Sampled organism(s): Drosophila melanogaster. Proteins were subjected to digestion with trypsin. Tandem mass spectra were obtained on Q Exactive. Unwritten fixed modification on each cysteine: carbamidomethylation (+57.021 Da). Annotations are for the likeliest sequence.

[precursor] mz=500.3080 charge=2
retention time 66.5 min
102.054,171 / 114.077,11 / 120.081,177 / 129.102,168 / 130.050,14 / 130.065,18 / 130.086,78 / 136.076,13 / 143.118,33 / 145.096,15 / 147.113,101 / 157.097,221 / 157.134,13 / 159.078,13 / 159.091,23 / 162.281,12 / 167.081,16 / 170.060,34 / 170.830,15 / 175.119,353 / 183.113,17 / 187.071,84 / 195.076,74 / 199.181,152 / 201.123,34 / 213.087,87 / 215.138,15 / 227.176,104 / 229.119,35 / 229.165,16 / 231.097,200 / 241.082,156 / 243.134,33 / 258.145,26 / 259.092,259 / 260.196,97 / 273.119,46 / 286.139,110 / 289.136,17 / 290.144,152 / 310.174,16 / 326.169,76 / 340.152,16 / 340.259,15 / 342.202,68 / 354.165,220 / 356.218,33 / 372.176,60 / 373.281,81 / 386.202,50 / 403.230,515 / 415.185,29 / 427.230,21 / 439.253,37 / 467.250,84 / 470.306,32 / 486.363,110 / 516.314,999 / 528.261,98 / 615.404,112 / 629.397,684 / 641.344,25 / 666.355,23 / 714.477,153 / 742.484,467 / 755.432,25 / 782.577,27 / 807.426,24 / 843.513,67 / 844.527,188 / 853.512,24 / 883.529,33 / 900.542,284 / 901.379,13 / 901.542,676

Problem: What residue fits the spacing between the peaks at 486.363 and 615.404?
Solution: Observed difference: 129.041. Matching residue: glutamate (E). Residue mass: 129.043.

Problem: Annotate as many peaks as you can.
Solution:
900.542	y8+
157.097	b2+
102.054	E immonium
129.102	a2+
714.477	y6+
615.404	y5+
486.363	y4+
286.139	b3+
147.113	y1+
260.196	y2+
373.281	y3+
130.086	y1-NH3+
843.513	y7+
258.145	a3+
853.512	b8+

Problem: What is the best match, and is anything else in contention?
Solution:
* VGEVELLLK	0.99

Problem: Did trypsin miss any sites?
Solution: None were missed.

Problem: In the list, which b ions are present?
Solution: b2, b3 and b8.

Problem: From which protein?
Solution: Uncharacterized protein (CG2164, Q8IMJ2), residues 128 to 136.